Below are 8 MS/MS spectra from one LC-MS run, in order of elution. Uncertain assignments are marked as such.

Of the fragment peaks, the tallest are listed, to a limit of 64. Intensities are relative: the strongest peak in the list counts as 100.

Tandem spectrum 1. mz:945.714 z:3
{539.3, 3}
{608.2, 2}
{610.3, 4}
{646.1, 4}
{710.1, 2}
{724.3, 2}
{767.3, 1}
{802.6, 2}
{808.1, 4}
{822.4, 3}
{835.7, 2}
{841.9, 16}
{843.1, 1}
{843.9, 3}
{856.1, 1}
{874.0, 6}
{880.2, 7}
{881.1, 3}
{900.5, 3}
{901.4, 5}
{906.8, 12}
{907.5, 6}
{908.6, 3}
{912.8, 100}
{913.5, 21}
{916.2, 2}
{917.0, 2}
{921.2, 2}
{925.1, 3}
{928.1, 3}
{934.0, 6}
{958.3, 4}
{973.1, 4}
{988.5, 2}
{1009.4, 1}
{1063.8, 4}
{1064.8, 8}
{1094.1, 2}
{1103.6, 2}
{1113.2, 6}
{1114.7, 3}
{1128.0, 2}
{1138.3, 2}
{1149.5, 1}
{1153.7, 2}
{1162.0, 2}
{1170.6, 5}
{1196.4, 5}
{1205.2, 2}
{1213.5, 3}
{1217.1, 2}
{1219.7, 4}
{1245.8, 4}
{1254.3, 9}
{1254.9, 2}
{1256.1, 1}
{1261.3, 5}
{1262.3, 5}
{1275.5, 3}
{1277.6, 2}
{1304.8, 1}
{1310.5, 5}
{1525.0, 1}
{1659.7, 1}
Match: TLLS(ph)DT(ph)ETEC(cam)GC(cam)DDSKTDISWLK picked at isotope +1
Estimated confidence: 50%
Alternative assignments: TLLS(ph)DTET(ph)EC(cam)GC(cam)DDSKTDISWLK picked at isotope +1, 10%; TLLS(ph)DTETEC(cam)GC(cam)DDS(ph)KTDISWLK picked at isotope +1, 10%; T(ph)LLSDT(ph)ETEC(cam)GC(cam)DDSKTDISWLK picked at isotope +1, 5%
Same sequence; the site is what is uncertain.
Fragment annotation (best match): y9++ 539.3; y15++ 907.5; y16++ 958.3; y18++ 1113.2; y19++ 1170.6; y20++ 1254.3; b5 610.3; b10 1310.5; y20-H3PO4++ 1205.2; b7-H3PO4 822.4; b14-H3PO4 1659.7; b17-H3PO4++ 988.5; precursor-H3PO4+++ 912.8

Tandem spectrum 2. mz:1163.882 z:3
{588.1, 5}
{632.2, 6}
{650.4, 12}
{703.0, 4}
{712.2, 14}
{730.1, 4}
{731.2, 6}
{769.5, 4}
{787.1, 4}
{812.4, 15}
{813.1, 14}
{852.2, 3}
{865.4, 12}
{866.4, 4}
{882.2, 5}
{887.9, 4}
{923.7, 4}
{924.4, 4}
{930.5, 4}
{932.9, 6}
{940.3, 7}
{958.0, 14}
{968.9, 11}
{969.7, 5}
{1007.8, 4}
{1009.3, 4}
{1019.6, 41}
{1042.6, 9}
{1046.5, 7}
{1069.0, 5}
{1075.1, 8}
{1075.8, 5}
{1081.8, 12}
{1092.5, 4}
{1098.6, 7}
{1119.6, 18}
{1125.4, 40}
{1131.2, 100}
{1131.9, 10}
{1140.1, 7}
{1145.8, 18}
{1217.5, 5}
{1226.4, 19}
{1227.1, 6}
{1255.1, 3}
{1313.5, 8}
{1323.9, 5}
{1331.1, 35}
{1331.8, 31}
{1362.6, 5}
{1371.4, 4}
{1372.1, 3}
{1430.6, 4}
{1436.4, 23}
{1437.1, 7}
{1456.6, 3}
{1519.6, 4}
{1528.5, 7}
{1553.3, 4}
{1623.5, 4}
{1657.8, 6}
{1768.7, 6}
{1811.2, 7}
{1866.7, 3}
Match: SVS(ph)PS(ph)PLPLSSNNIAQISNGQQLMSQPQLHR picked at isotope +1
Estimated confidence: 30%
Alternative assignments: S(ph)VS(ph)PSPLPLSSNNIAQISNGQQLMSQPQLHR picked at isotope +1, 20%; S(ph)VS(ph)PSPLPLSSN(deam)NIAQISNGQQLMSQPQLHR, 15%; S(ph)VSPS(ph)PLPLSSNNIAQISNGQQLMSQPQLHR picked at isotope +1, 10%
Fragment annotation (best match): y5 650.4; y7 865.4; y12++ 712.2; y16++ 932.9; y17++ 968.9; y19++ 1081.8; y22++ 1226.4; y24++ 1331.1; y26++ 1436.4; y26+++ 958.0; b10 1125.4; b30++ 1657.8; y5-H2O 632.2; y9-NH3 1092.5; b9-H3PO4 940.3; precursor-H3PO4+++ 1131.2; y7 isotope 866.4

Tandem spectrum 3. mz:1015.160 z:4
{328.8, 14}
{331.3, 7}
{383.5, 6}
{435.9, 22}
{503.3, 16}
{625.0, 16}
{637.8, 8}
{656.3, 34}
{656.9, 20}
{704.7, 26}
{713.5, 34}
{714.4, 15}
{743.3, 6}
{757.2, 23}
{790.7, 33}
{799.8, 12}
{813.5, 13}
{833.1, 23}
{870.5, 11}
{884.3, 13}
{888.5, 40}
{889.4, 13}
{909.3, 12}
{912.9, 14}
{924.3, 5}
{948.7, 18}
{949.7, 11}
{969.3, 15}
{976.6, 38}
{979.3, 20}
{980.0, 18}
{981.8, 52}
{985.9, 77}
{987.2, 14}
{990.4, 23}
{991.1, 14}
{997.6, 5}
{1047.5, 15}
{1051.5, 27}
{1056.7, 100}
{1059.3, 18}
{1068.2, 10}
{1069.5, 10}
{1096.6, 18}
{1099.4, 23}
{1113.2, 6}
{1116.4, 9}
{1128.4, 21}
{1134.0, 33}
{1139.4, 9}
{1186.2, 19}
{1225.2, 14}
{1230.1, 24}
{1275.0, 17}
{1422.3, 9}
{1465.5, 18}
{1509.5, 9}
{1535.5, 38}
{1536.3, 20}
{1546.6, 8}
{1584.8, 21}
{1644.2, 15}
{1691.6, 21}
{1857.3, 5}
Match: IDEPNTPYHNMIGDDEDAYS(ph)DS(ph)EGNEVMTPDILAK picked at isotope +2
Estimated confidence: 60%
Alternative assignments: IDEPNT(ph)PYHNMIGDDEDAYSDS(ph)EGNEVMTPDILAK picked at isotope +2, 15%
Same sequence; the site is what is uncertain.
Fragment annotation (best match): y3 331.3; y6 656.3; y6++ 328.8; y7 757.2; y8 888.5; y9 987.2; y10 1116.4; y21++ 1230.1; b11++ 656.9; b12++ 713.5; b17++ 979.3; b27++ 1584.8; y8-H2O 870.5; y14-H3PO4++ 743.3; y16-H3PO4++ 884.3; y16-H2O++ 924.3; b13-NH3 1465.5; b29-H2O++ 1691.6; b27-H3PO4++ or b26++ 1535.5; precursor-H3PO4++++ 990.4; y8 isotope 889.4

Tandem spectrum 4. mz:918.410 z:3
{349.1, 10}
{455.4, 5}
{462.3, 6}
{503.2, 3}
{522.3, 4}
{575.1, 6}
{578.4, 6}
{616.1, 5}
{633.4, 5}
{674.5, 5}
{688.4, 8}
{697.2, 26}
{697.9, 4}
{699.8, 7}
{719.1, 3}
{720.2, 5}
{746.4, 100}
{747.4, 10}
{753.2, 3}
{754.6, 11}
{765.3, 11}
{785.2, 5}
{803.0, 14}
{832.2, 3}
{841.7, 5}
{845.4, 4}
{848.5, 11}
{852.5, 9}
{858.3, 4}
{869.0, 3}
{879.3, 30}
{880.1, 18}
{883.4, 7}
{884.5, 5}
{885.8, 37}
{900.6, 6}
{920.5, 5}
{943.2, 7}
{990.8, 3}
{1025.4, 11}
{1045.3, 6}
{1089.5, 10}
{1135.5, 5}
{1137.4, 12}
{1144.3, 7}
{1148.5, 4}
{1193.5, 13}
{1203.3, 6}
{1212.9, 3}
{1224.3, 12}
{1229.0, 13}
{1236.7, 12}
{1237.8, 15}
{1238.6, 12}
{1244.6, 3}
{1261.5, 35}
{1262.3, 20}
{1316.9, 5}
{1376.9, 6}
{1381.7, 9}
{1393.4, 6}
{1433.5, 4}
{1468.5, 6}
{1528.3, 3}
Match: FMVTPTKIDDIPGLS(ph)DTS(ph)PDLSSR picked at isotope +1
Estimated confidence: 85%
Alternative assignments: FMVTPTKIDDIPGLSDT(ph)S(ph)PDLSSR picked at isotope +1, 5%
Same sequence; the site is what is uncertain.
Fragment annotation (best match): y3 349.1; y4 462.3; y6 674.5; y10 1224.3; y13++ 746.4; y14++ 803.0; y19++ 1089.5; y22++ 1237.8; b10 1148.5; b11 1261.5; b14++ 765.3; b15++ 848.5; y13-H3PO4++ 697.2; b11-NH3 1244.6; b18-H3PO4++ 990.8; b21-H2O++ 1193.5; y22-NH3++ or y22-H2O++ 1229.0; precursor-H3PO4+++ 885.8; b11 isotope 1262.3

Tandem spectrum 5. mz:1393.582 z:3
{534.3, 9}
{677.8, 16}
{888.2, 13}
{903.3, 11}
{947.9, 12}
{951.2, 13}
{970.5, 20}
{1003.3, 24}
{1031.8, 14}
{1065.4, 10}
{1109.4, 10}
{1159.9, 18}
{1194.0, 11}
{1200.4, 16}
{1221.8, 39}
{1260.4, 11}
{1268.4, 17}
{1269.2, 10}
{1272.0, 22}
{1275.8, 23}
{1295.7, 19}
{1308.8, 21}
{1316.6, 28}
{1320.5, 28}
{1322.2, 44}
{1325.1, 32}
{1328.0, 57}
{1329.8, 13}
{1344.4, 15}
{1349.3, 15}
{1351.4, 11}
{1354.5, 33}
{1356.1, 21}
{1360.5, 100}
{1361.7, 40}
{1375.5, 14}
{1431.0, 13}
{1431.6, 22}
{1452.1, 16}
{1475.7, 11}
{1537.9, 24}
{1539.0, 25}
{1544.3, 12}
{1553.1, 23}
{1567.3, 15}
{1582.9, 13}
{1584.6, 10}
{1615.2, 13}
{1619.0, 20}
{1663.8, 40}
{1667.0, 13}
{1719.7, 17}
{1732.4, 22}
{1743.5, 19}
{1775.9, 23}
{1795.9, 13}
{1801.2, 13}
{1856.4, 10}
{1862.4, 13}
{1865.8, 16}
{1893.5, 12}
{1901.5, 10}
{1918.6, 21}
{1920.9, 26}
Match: S(ph)LNFQEDDDTSRETFAS(ph)DTNEALASLDEAQEGPGETK picked at isotope +1
Estimated confidence: 20%
Alternative assignments: S(ph)LNFQEDDDTS(ph)RETFASDTNEALASLDEAQEGPGETK picked at isotope +1, 15%; S(ph)LNFQEDDDTSRET(ph)FASDTNEALASLDEAQEGPGETK picked at isotope +1, 10%; S(ph)LNFQEDDDTSRETFASDT(ph)NEALASLDEAQEGPGETK picked at isotope +1, 5%
Same sequence; the site is what is uncertain.
Fragment annotation (best match): y14 1431.6; b15 1865.8; b27++ 1567.3; b29++ 1667.0; b31++ 1795.9; b34++ 1901.5; y23-H2O++ 1221.8; b22-H3PO4++ 1268.4; b23-H3PO4++ 1325.1; b28-H3PO4++ 1582.9

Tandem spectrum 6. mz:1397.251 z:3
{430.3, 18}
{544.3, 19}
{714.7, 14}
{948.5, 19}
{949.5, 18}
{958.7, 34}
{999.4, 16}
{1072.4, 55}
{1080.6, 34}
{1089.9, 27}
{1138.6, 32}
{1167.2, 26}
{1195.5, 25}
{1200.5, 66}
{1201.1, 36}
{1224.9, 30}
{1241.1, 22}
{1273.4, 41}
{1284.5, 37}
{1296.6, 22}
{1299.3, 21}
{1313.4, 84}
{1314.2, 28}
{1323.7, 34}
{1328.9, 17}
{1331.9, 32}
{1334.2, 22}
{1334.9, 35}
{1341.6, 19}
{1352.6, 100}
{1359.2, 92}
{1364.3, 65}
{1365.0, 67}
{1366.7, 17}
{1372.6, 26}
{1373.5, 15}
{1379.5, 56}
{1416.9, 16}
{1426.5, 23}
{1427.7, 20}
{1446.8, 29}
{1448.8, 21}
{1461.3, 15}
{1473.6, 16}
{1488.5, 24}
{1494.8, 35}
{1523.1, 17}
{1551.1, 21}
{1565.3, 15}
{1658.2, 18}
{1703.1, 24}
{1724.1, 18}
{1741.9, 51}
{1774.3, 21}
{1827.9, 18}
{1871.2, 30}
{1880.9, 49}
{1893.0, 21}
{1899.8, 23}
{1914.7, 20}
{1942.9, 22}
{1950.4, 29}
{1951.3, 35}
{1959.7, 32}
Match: DAPS(ph)REGWTDSDS(ph)PEQEEVGDDAELLQC(cam)QLQLGTPR picked at isotope +1
Estimated confidence: 40%
Alternative assignments: DAPSREGWTDS(ph)DS(ph)PEQEEVGDDAELLQC(cam)QLQLGTPR picked at isotope +1, 20%; DAPSREGWT(ph)DSDS(ph)PEQEEVGDDAELLQC(cam)QLQLGTPR picked at isotope +1, 10%; DAPS(ph)REGWTDS(ph)DSPEQEEVGDDAELLQC(cam)QLQLGTPR picked at isotope +1, 10%
Same sequence; the site is what is uncertain.
Fragment annotation (best match): y4 430.3; y9 1072.4; y10 1200.5; y12 1426.5; y15 1741.9; y34+++ 1334.9; b10 1195.5; b19++ 1138.6; b20++ 1167.2; b21++ 1224.9; b26++ 1494.8; b29++ 1703.1; b34++ 1959.7; y26-H3PO4++ 1448.8; b12-H2O 1379.5; b19-H3PO4++ 1089.9; b32-H2O++ 1871.2; b33-H2O++ 1899.8; b34-H2O++ 1950.4; y11-NH3 or y33-H2O+++ 1296.6; y23++ or y11 1313.4; precursor-H3PO4+++ 1364.3

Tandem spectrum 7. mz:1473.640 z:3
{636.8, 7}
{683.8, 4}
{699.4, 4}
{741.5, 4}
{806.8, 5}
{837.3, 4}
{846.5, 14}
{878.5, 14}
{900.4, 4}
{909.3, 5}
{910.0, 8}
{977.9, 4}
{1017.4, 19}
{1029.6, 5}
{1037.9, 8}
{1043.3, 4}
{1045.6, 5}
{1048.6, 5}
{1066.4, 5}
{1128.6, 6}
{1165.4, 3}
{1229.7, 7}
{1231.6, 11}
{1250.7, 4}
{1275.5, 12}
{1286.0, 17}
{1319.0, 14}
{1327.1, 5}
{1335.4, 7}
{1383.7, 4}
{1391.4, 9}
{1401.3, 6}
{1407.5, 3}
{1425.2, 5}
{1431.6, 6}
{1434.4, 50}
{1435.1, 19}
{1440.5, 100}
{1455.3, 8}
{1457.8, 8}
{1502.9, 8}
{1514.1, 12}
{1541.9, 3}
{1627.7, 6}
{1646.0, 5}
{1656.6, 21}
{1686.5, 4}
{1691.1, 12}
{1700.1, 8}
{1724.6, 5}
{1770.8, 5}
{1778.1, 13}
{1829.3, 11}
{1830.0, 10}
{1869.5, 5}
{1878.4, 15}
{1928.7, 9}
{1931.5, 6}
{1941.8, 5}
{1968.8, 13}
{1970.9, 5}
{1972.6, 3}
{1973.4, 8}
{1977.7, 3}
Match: TSEFPTPLFSGPLEPVAC(cam)GSVISEGS(ph)PLTEQEESS(ph)PSHDR picked at isotope +1
Estimated confidence: 40%
Alternative assignments: TSEFPTPLFSGPLEPVAC(cam)GSVISEGS(ph)PLTEQEES(ph)SPSHDR picked at isotope +1, 10%; TSEFPTPLFSGPLEPVAC(cam)GSVISEGS(ph)PLTEQEESSPS(ph)HDR picked at isotope +1, 10%; TSEFPTPLFSGPLEPVAC(cam)GSVIS(ph)EGSPLTEQEESS(ph)PSHDR picked at isotope +1, 5%
Same sequence; the site is what is uncertain.
Fragment annotation (best match): y14++ 846.5; y18++ 1066.4; y26++ 1457.8; y29++ 1627.7; y30++ 1656.6; y33++ 1830.0; y34++ 1878.4; y36++ 1977.7; y36+++ 1319.0; b17 1770.8; b20++ 1037.9; y12-H3PO4 1383.7; y18-H3PO4++ 1017.4; y23-H3PO4++ 1275.5; y34-H3PO4++ 1829.3; y34-H2O++ 1869.5; y27-NH3++ or y27-H2O++ 1514.1; y31-H2O++ or y31-NH3++ 1691.1; y31++ or b16 1700.1; y36-H3PO4++ or y35++ 1928.7; y36-H2O++ or y36-NH3++ 1968.8; precursor-H3PO4+++ 1440.5

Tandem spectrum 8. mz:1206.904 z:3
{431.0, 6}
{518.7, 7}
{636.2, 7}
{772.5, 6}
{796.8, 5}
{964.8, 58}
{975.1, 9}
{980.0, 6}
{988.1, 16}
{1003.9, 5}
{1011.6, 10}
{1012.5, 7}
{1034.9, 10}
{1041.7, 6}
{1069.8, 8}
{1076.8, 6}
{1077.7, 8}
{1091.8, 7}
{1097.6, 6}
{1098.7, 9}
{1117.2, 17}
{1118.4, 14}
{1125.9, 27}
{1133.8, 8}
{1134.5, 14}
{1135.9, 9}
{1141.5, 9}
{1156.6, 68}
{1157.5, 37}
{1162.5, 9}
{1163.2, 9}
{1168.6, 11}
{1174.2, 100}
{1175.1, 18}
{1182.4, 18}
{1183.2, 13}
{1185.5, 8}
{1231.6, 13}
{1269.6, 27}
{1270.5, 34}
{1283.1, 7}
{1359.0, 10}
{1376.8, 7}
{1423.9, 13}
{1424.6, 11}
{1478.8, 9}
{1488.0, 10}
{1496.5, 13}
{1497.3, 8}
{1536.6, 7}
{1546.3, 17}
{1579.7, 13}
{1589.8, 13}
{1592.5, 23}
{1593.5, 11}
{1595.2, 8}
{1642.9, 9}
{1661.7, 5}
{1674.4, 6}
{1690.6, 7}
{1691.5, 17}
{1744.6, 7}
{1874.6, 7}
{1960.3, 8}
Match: S(ph)EEDKQLANS(ph)LESVGPIDYILPSC(cam)GIIVSAPR picked at isotope +1
Estimated confidence: 40%
Alternative assignments: S(ph)EEDKQLANSLES(ph)VGPIDYILPSC(cam)GIIVSAPR picked at isotope +1, 35%; SEEDKQLANS(ph)LES(ph)VGPIDYILPSC(cam)GIIVSAPR picked at isotope +1, 15%
Same sequence; the site is what is uncertain.
Fragment annotation (best match): y11 1156.6; y12 1269.6; y18++ 964.8; y30++ 1661.7; b14 1690.6; b21++ 1231.6; b28++ 1595.2; y15-H2O 1642.9; y24-H3PO4++ 1270.5; b14-H3PO4 1592.5; b14-H3PO4++ 796.8; b18-H3PO4++ 988.1; b19-H3PO4++ 1069.8; b20-H3PO4++ 1125.9; b21-H3PO4++ 1182.4; b27-H3PO4++ 1496.5; precursor-H3PO4+++ 1174.2; y11 isotope 1157.5; b14-H3PO4 isotope 1593.5

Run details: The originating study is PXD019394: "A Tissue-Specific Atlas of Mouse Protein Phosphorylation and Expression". This sample is of Mus musculus origin. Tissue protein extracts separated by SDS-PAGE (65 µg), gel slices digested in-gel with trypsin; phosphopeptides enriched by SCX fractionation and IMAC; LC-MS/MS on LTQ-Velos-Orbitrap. The sample: run type: fraction series; material: testis; extract: phosphopeptides, SCX-IMAC enrichment; fraction: 4. Digestion of the proteins employed trypsin. Method used for fragmentation: CID. Fragment m/z values are accurate only to about 0.5.